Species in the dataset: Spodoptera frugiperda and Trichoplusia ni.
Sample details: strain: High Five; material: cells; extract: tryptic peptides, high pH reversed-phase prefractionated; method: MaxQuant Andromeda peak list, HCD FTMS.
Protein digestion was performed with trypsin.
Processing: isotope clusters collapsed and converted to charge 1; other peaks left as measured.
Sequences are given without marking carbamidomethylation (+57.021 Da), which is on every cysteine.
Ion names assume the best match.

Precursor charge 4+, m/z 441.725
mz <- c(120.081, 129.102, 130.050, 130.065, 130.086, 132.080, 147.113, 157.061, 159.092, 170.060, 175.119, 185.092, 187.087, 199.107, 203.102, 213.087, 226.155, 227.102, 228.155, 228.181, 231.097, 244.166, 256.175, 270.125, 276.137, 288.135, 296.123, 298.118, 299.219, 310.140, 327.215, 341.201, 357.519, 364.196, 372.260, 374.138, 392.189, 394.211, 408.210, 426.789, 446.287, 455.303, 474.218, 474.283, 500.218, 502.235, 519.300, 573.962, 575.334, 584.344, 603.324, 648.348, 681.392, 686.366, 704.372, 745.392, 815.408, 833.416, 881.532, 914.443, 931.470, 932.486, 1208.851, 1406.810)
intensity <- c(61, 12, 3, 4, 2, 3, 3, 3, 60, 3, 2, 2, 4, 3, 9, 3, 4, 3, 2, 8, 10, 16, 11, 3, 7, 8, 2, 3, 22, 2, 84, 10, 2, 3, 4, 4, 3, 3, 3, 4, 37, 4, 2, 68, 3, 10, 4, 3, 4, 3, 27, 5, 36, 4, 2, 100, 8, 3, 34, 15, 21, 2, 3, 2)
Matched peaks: y1+ = 147.11 | y2+ = 244.17 | y3+ = 372.26 | y4+ = 519.30 | y6+ = 745.39 | y7+ = 931.47 | b2+ = 256.18 | b3+ = 327.22 | b4+ = 474.28 | b5+ = 603.32 | b6+ = 704.37 | b7+ = 833.42 | y1-H2O+ = 129.10 | y1-NH3+ = 130.09 | y2-H2O+ = 226.16 | y5-CH4SO+ = 584.34 | y6-CH4SO+ = 681.39 | y6-H2O++ = 364.20 | y7-NH3+ = 914.44 | b2-NH3++ = 120.08 | b6-H2O+ = 686.37 | b7-H2O+ = 815.41 | b7-H2O++ = 408.21 | a2+ = 228.18 | a3+ = 299.22 | a4+ = 446.29 | a5+ = 575.33 | internal PE-CO = 199.11 | internal ET-CO = 203.10 | internal ET-H2O = 213.09 | internal PE = 227.10 | internal ET = 231.10 | internal M[+15.9949]K = 276.14 | internal PEM[+15.9949] = 374.14 | internal PEM[+15.9949]K = 502.24 | W immonium = 159.09
Putative peptide: RVAFETEWPEM[+15.9949]KPK [0.99]
Molecular formula: C80H122N20O23S; Calculated monoisotopic mass: 1762.8712 Da; Bond coverage: 11 of 13; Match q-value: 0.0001; Source protein: glutathione transferase (LOC113497263, A0A7E5VWQ0); Location: 33-46; Stretches of unproven order: R1-V2, P9-E10